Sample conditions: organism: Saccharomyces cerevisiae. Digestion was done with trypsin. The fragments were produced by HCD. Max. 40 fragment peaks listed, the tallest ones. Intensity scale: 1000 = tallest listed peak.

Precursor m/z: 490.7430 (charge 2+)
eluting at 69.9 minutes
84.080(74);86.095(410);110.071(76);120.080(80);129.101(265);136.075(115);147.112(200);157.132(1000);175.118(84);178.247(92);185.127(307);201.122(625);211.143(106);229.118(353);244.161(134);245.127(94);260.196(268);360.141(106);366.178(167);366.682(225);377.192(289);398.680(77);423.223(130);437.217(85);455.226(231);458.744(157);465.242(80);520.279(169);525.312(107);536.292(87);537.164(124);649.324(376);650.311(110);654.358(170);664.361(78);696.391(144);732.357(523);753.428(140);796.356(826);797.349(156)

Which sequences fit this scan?
ALM(ox)EMELK
How sure: near certain

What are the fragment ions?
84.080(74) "K-17 immonium";86.095(410) "L/I immonium";110.071(76) "n/a";120.080(80) "n/a";129.101(265) "y1-18";136.075(115) "n/a";147.112(200) "y1";157.132(1000) "a2";175.118(84) "n/a";178.247(92) "n/a";185.127(307) "b2";201.122(625) "n/a";211.143(106) "n/a";229.118(353) "n/a";244.161(134) "n/a";245.127(94) "n/a";260.196(268) "y2";360.141(106) "n/a";366.178(167) "n/a";366.682(225) "y6-64^2+";377.192(289) "n/a";398.680(77) "y6^2+";423.223(130) "y7-64^2+";437.217(85) "n/a";455.226(231) "y7^2+";458.744(157) "parent-64^2+";465.242(80) "n/a";520.279(169) "y4";525.312(107) "n/a";536.292(87) "n/a";537.164(124) "internal M(ox)EME";649.324(376) "y5";650.311(110) "n/a";654.358(170) "n/a";664.361(78) "n/a";696.391(144) "n/a";732.357(523) "y6-64";753.428(140) "n/a";796.356(826) "y6";797.349(156) "n/a"

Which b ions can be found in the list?
b2.